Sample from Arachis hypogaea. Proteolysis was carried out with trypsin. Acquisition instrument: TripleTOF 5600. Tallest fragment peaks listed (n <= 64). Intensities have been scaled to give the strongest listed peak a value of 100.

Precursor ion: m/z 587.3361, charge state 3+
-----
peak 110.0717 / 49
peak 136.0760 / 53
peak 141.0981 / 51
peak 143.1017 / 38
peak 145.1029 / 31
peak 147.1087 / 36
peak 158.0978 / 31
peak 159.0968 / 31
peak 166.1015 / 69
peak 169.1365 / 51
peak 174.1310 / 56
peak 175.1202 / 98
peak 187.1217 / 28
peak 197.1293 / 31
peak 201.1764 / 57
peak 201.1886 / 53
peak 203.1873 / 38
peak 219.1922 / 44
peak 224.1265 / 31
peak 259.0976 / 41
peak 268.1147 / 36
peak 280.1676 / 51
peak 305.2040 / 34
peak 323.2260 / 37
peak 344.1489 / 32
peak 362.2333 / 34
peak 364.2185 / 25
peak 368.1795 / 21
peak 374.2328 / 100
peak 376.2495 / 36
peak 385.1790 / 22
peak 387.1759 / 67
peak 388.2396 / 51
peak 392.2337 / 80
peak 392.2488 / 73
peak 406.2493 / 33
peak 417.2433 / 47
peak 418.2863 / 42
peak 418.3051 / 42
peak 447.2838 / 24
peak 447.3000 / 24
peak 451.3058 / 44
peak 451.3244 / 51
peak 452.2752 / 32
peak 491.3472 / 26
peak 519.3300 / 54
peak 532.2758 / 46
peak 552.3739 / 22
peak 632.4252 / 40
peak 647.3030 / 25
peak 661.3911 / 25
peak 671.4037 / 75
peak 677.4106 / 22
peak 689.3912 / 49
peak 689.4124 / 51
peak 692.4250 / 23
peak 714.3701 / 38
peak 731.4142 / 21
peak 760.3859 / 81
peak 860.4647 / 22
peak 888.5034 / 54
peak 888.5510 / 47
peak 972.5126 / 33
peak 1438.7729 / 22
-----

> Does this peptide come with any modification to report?
Yes. On the peptide: an iTRAQ 8-plex tag on the N-terminus.

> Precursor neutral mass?
Multiplying (m/z − 1.00728) by 3 gives a neutral mass of 1758.986 Da.

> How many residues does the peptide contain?
The peptide is 13 residues long.

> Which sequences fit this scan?
[+304.2054]-SPLSVIVLDDIER, 99%

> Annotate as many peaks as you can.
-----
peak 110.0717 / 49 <unassigned>
peak 136.0760 / 53 <unassigned>
peak 141.0981 / 51 <unassigned>
peak 143.1017 / 38 <unassigned>
peak 145.1029 / 31 <unassigned>
peak 147.1087 / 36 <unassigned>
peak 158.0978 / 31 <unassigned>
peak 159.0968 / 31 <unassigned>
peak 166.1015 / 69 <unassigned>
peak 169.1365 / 51 <unassigned>
peak 174.1310 / 56 <unassigned>
peak 175.1202 / 98 <y1>
peak 187.1217 / 28 <unassigned>
peak 197.1293 / 31 <unassigned>
peak 201.1764 / 57 <unassigned>
peak 201.1886 / 53 <unassigned>
peak 203.1873 / 38 <unassigned>
peak 219.1922 / 44 <unassigned>
peak 224.1265 / 31 <unassigned>
peak 259.0976 / 41 <unassigned>
peak 268.1147 / 36 <unassigned>
peak 280.1676 / 51 <unassigned>
peak 305.2040 / 34 <unassigned>
peak 323.2260 / 37 <unassigned>
peak 344.1489 / 32 <unassigned>
peak 362.2333 / 34 <unassigned>
peak 364.2185 / 25 <unassigned>
peak 368.1795 / 21 <unassigned>
peak 374.2328 / 100 <unassigned>
peak 376.2495 / 36 <unassigned>
peak 385.1790 / 22 <unassigned>
peak 387.1759 / 67 <unassigned>
peak 388.2396 / 51 <unassigned>
peak 392.2337 / 80 <unassigned>
peak 392.2488 / 73 <b1>
peak 406.2493 / 33 <unassigned>
peak 417.2433 / 47 <y3>
peak 418.2863 / 42 <unassigned>
peak 418.3051 / 42 <unassigned>
peak 447.2838 / 24 <unassigned>
peak 447.3000 / 24 <unassigned>
peak 451.3058 / 44 <unassigned>
peak 451.3244 / 51 <unassigned>
peak 452.2752 / 32 <unassigned>
peak 491.3472 / 26 <unassigned>
peak 519.3300 / 54 <unassigned>
peak 532.2758 / 46 <y4>
peak 552.3739 / 22 <unassigned>
peak 632.4252 / 40 <unassigned>
peak 647.3030 / 25 <y5>
peak 661.3911 / 25 <unassigned>
peak 671.4037 / 75 <b4-18>
peak 677.4106 / 22 <unassigned>
peak 689.3912 / 49 <unassigned>
peak 689.4124 / 51 <b4>
peak 692.4250 / 23 <unassigned>
peak 714.3701 / 38 <unassigned>
peak 731.4142 / 21 <unassigned>
peak 760.3859 / 81 <y6>
peak 860.4647 / 22 <unassigned>
peak 888.5034 / 54 <unassigned>
peak 888.5510 / 47 <unassigned>
peak 972.5126 / 33 <unassigned>
peak 1438.7729 / 22 <unassigned>
-----

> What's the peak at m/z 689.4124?
The identity of the m/z 689.4124 peak is b4: the first 4 residues (SPLS), charge 1+.

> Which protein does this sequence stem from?
Vesicle-fusing ATPase (Ahy_B03g063224, A0A444ZWR3), residues 598 to 610 (other genes whose proteins hold it: 1).